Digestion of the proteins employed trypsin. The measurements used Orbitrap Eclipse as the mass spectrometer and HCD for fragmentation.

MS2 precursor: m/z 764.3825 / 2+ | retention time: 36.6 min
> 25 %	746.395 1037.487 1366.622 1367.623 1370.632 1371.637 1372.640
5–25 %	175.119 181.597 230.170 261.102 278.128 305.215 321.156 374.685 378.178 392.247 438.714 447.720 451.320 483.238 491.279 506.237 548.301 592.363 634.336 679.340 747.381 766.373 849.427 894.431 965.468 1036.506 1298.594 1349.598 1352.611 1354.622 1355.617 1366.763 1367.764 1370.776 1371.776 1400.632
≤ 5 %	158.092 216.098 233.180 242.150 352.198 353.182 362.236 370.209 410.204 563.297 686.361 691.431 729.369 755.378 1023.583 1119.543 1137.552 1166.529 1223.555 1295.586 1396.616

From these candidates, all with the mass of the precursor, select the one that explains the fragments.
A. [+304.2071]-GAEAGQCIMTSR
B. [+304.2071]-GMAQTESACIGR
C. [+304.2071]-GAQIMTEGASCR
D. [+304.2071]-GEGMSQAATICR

[+304.2071]-GEGMSQAATICR, candidate D.

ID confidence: near certain
Peak annotations:
| m/z | ion |
|---|---|
| 175.119 | y1 |
| 278.128 | y2 |
| 563.297 | y5 |
| 634.336 | y6 |
| 849.427 | y8 |
| 1037.487 | y10 |
| 1166.529 | y11 |
| 362.236 | b1 |
| 491.279 | b2 |
| 548.301 | b3 |
| 679.340 | b4 |
| 766.373 | b5 |
| 894.431 | b6 |
| 965.468 | b7 |
| 1036.506 | b8 |
| 1137.552 | b9 |
| 158.092 | y1-NH3 |
| 261.102 | y2-NH3 |
| 1119.543 | b9-H2O |
| 755.378 | p-H2O(2+) |
| 305.215 | cleaved tag |